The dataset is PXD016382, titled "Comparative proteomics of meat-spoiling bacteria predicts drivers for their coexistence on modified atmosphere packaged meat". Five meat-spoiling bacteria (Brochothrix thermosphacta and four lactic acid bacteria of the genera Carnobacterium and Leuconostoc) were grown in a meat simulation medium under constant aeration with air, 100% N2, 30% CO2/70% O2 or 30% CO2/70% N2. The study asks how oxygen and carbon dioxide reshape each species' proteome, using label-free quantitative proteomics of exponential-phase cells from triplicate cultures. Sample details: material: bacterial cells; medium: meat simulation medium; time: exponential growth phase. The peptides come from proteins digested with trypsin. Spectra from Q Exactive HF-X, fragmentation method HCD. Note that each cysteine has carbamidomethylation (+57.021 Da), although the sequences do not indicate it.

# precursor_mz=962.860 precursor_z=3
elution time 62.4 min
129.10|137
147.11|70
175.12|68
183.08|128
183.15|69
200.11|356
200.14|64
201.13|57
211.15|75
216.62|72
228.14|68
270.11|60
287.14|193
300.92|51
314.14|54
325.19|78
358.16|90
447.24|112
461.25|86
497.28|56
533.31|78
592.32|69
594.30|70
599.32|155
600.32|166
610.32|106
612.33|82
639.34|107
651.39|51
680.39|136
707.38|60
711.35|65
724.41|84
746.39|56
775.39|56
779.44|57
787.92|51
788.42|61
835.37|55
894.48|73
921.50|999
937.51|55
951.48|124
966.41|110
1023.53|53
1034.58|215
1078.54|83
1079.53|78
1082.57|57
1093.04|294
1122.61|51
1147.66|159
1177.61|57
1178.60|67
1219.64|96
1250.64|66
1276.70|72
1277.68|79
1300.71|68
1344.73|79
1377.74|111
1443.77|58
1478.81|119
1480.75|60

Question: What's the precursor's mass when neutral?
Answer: The neutral mass is 2885.558 Da, from (m/z − 1.00728) × 3.

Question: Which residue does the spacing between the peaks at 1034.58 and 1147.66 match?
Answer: Measured gap 113.08 versus residue mass 113.08: a match to leucine or isoleucine (L/I).

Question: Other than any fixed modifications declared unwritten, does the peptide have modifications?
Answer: No, none.

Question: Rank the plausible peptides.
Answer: AQSPININVGETALTTELLPLTYHYK
How sure: near certain
Also possible: n/a

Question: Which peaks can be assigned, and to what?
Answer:
  129.10 y(1)-H2O
  147.11 y(1)
  183.08 b(2)-NH3
  183.15 int. PI-CO
  200.11 b(2)
  200.14 int. IN-CO
  211.15 int. PI
  228.14 int. IN
  270.11 b(3)-NH3
  287.14 b(3)
  325.19 int. PIN
  447.24 y(3)
  461.25 y(7)++
  497.28 b(5)
  594.30 b(6)-NH3
  651.39 int. PININV
  680.39 y(11)-H2O++
  707.38 b(7)-NH3
  711.35 y(5)
  724.41 b(7)
  775.39 int. PLTYHY
  921.50 y(7)
  937.51 b(9)
  1034.58 y(8)
  1147.66 y(9)
  1276.70 y(10)
  1277.68 b(13)-H2O
  1300.71 y(23)++
  1377.74 y(11)
  1478.81 y(12)

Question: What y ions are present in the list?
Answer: y1, y3, y5, y7, y8, y9, y10, y11, y12 and y23.